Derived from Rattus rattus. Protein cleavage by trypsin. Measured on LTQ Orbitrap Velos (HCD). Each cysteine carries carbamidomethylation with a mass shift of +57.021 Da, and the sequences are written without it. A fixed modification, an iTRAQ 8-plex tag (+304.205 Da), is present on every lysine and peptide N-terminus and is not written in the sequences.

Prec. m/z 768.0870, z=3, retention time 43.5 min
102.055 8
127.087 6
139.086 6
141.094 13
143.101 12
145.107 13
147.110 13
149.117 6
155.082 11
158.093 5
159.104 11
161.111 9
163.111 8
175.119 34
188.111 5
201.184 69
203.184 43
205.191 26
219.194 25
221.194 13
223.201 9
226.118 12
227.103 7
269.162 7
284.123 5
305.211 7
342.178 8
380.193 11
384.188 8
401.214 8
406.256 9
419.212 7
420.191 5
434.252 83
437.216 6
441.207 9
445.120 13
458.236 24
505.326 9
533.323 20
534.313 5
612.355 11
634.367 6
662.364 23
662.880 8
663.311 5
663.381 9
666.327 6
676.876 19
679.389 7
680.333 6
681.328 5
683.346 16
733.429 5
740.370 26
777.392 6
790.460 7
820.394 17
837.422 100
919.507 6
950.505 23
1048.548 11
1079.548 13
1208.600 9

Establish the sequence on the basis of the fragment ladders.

The 3+ precursor ion, m/z 768.0870, has neutral mass 2301.239 Da.

y ladder as read from the C-terminus, with water plus a proton (19.018) as the base:
y1 175.119: +156.101 = R
y3 401.214: +226.095 = a mass that would fit E + P
y4 458.236: +57.022 = G
y6 683.346: +225.110 = a mass that would fit P + Q
y7 740.370: +57.024 = G
y8 837.422: +97.052 = P
y9 950.505: +113.083 = L/I
y10 1079.548: +129.043 = E
y11 1208.600: +129.052 = E
Last y ion to whole peptide (MH+): 1093.65 = a stretch that the mass alone does not identify

b ions, from the N-terminus, starting at a proton (1.007):
b1 434.252: +433.245 = E with the terminal +304.21
b2 533.323: +99.071 = V
b3 662.364: +129.041 = E

From b 662.364, y 1208.600 and the neutral mass: 432.29 = K(+304.21)

That gives EVEKEELPG(225.110 Da)G(226.095 Da)R; these steps do not settle the rest. I and L are not distinguished.

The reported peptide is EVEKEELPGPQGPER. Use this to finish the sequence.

PQ accounts for the 225.110 gap (calc. 225.111).
PE accounts for the 226.095 gap (calc. 226.095).
Peptide mass: 2301.243 Da (calculated).

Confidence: high
Fragment assignments: 102.055 -> immonium E, 127.087 -> PG-CO internal, 155.082 -> PG internal, 158.093 -> y1-NH3, 175.119 -> y1, 226.118 -> PQ internal, 227.103 -> PE internal, 284.123 -> GPE internal, 305.211 -> cleaved tag, 342.178 -> y6²⁺, 380.193 -> PGPQ internal, 384.188 -> y3-NH3, 401.214 -> y3, 406.256 -> a1, 419.212 -> y8²⁺, 434.252 -> b1, 437.216 -> PGPQG internal, 441.207 -> y4-NH3, 458.236 -> y4, 505.326 -> a2, 533.323 -> b2, 612.355 -> b5²⁺, 634.367 -> a3, 662.364 -> b3, 666.327 -> y6-NH3, 676.876 -> b6²⁺, 683.346 -> y6, 733.429 -> b7²⁺, 740.370 -> y7, 790.460 -> VEKE internal, 820.394 -> y8-NH3, 837.422 -> y8, 950.505 -> y9, 1079.548 -> y10, 1208.600 -> y11